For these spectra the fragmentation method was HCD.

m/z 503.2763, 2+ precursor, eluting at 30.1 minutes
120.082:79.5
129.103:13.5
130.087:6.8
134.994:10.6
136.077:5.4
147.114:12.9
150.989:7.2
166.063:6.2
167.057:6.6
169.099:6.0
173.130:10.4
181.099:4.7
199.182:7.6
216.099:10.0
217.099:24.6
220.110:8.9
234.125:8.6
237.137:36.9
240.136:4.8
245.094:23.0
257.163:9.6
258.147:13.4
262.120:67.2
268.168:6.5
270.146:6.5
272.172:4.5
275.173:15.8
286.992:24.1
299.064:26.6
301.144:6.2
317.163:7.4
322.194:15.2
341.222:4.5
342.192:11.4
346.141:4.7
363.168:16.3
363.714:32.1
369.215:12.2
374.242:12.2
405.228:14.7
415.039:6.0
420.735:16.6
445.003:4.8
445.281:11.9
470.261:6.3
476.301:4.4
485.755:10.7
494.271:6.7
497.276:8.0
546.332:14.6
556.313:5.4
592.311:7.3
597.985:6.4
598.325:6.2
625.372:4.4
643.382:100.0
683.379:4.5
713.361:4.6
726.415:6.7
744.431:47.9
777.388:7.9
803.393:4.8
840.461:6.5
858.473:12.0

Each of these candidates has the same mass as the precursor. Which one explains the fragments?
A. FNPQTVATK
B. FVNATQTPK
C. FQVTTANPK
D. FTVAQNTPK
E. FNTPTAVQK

E
Match counts for b and y ions: 4 for A, 3 for B, 2 for C, 2 for D and 11 for E.

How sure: almost certain, 99%
Fragment ions:
120.08 imm. F
129.10 y1-H2O
130.09 y1-NH3
147.11 y1
216.10 internal NT
234.13 a2
245.09 b2-NH3
257.16 y2-H2O
258.15 y2-NH3
262.12 b2
270.15 internal PTA
275.17 y2
322.19 y6 2+
346.14 b3-NH3
363.17 b3
363.71 y7-H2O 2+
369.22 internal PTAV
374.24 y3
420.74 y8-H2O 2+
445.28 y4
494.27 precursor-H2O 2+
497.28 internal PTAVQ
546.33 y5
625.37 y6-H2O
643.38 y6
713.36 b7-H2O
726.42 y7-H2O
744.43 y7
840.46 y8-H2O
858.47 y8